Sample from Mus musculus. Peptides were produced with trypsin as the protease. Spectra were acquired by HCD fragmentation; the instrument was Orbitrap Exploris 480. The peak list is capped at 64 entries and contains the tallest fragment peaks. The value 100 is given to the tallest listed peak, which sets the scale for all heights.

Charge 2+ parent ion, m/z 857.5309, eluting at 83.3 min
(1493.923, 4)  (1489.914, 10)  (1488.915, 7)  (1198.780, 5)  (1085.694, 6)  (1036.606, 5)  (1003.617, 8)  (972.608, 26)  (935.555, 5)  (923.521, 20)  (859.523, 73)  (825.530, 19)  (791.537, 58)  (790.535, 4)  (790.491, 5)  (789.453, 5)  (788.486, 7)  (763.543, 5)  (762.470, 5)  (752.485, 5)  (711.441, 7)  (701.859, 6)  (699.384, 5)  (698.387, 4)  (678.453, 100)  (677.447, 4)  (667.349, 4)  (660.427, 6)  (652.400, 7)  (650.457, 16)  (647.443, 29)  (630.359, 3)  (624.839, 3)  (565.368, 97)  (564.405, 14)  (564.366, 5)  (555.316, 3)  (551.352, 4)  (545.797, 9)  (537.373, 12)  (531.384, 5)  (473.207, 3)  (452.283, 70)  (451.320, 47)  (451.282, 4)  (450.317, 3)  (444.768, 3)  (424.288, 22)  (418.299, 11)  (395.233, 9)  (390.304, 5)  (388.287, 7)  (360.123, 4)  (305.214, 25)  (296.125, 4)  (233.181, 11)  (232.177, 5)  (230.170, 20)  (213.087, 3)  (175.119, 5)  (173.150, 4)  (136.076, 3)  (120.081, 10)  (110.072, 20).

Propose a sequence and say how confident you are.
[+304.2071]-FLILPDM[+15.9949]LK[+304.2071], probability 99%

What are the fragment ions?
{"imm(F)": 120.081, "PD internal": 213.087, "tag ion": 305.214, "PDM[+15.9949] internal": 360.123, "a1": 424.288, "y1": 451.320, "b1": 452.283, "LPDM[+15.9949] internal": 473.207, "a2": 537.373, "y2": 564.405, "b2": 565.368, "y3-CH4SO": 647.443, "a3": 650.457, "b3": 678.453, "y3": 711.441, "y4-CH4SO": 762.470, "a4": 763.543, "b4": 791.537, "p-CH4SO 2+": 825.530, "y5-CH4SO": 859.523, "y5": 923.521, "y6-CH4SO": 972.608, "b6": 1003.617, "y6": 1036.606, "y7-CH4SO": 1085.694, "y8-CH4SO": 1198.780}

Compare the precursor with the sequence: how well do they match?
The error is +4.5 ppm relative to the theoretical m/z of 857.5271.